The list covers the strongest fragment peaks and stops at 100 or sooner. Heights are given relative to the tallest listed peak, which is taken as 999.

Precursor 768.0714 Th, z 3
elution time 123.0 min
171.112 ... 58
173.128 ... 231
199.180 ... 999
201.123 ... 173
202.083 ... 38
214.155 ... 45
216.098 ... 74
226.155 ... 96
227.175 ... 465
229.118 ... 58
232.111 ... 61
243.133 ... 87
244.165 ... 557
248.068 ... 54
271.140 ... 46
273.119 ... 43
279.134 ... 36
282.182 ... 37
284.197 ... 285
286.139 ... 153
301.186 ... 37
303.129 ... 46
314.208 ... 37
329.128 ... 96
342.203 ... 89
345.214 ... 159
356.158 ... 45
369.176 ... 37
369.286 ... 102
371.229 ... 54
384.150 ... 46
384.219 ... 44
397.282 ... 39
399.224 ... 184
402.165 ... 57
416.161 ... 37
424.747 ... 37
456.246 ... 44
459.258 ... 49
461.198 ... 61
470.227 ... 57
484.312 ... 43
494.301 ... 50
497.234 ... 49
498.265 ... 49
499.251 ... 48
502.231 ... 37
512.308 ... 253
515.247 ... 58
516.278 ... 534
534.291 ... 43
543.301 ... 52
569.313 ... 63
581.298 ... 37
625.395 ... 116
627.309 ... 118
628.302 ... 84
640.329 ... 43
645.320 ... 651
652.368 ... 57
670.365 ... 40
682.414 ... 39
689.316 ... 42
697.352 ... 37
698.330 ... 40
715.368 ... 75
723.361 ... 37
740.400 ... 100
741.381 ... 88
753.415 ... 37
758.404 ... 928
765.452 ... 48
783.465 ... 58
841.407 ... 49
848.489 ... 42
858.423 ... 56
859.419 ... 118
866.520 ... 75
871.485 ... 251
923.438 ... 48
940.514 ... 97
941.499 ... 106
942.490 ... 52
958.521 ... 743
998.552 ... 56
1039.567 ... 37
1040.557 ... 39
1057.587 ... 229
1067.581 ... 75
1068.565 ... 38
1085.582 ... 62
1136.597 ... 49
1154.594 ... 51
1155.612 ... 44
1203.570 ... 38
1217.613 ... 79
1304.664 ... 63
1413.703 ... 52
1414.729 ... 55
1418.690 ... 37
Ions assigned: y(2) at 244.165 | y(3) at 345.214 | y(4) at 459.258 | y(5) at 516.278 | y(6) at 645.320 | y(7) at 758.404 | y(8) at 871.485 | y(9) at 958.521 | y(10) at 1057.587 | y(11) at 1217.613 | y(13) at 1418.690 | b(2) at 227.175 | b(3) at 284.197 | b(4) at 397.282 | b(5) at 512.308 | b(6) at 625.395 | b(7) at 682.414 | b(8) at 783.465 | b(10) at 998.552 | b(11) at 1085.582 | y(2)-H2O at 226.155 | y(5)-H2O at 498.265 | y(5)-NH3 at 499.251 | y(6)-H2O at 627.309 | y(7)-H2O at 740.400 | y(7)-NH3 at 741.381 | y(9)-H2O at 940.514 | y(9)-NH3 at 941.499 | y(10)-NH3 at 1040.557 | b(5)-H2O at 494.301 | b(8)-H2O at 765.452 | b(11)-H2O at 1067.581 | b(11)-NH3 at 1068.565 | b(14)-H2O at 1413.703 | a(2) at 199.180 | a(4) at 369.286 | a(5) at 484.312 | IG internal at 171.112 | SI-CO internal at 173.128 | SI internal at 201.123 | NS internal at 202.083 | TN internal at 216.098 | ID internal at 229.118 | LE internal at 243.133 | SC[+57.0215] internal at 248.068 | GNT internal at 273.119 | GID internal at 286.139 | TNS internal at 303.129 | SIL internal at 314.208 | IDL internal at 342.203 | IGID internal at 399.224 | EGNT internal at 402.165
Candidate: IIGIDLGTTNSC[+57.0215]VSILEGNTPK (0.99)
Chemical formula: C98H168N26O35S; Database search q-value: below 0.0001; Source protein: Chaperone protein DnaK (dnaK, O33522); Protein positions: 4-25; Species: Cupriavidus metallidurans; Order not fixed by the main ion series: P21-K22

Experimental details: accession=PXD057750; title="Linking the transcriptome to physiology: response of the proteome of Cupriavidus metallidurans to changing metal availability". The specimen is from Cupriavidus metallidurans CH34. Ultrasonication, ultracentrifugation into soluble and membrane fractions, SP3 digestion with trypsin/Lys-C, C18 cleanup; 180 min nanoLC gradient, Orbitrap Exploris 480 with FAIMS, label-free. Digest: trypsin. Fragment spectra were generated by HCD and measured on Orbitrap Exploris 480.